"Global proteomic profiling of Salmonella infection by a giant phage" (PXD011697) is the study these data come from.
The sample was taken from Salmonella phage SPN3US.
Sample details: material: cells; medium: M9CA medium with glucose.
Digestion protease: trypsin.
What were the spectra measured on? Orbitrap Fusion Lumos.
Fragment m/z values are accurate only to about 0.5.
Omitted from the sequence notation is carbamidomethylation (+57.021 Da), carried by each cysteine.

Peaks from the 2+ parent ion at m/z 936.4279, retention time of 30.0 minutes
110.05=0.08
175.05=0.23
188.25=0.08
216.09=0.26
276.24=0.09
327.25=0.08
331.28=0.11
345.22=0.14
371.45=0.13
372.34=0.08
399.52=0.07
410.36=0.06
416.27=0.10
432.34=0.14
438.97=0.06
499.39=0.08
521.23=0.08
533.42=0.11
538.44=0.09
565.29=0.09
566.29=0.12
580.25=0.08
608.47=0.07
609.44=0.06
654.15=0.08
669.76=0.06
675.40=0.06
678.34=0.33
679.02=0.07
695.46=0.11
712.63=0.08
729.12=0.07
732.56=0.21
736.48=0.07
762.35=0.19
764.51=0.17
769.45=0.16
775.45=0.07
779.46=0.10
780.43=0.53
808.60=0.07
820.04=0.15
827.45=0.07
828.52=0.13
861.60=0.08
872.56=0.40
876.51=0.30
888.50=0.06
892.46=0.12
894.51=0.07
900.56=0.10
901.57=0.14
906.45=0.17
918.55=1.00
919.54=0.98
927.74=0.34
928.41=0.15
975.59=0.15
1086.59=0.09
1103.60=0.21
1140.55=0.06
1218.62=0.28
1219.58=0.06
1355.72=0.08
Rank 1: NTEATHDQNEAQTTGVR
Chance of being right: 99%
Mods: none
Theoretical neutral mass: 1870.8405 Da
Precursor error: +0.4 ppm
Matched intensity: 38%
Order not shown by the fragments: N1-T2, A11-Q12, G15-V16
Peak assignments: 927.74 -> parent-H2O(2+), 678.34 -> y12(2+), 1218.62 -> y11, 216.09 -> b2, 175.05 -> y1, 1103.60 -> y10, 732.56 -> y7, 764.51 -> y14(2+), 769.45 -> b7, 820.04 -> y15-H2O(2+), 975.59 -> y9, 345.22 -> b3, 432.34 -> y4, 331.28 -> y3, 533.42 -> y5, 416.27 -> b4, 1086.59 -> y10-NH3, 110.05 -> imm H, 1355.72 -> y12, 861.60 -> y8, 188.25 -> a2, 327.25 -> b3-H2O, 499.39 -> b5-H2O, 729.12 -> y13(2+), 1219.58 -> y11 M+1, 1140.55 -> b10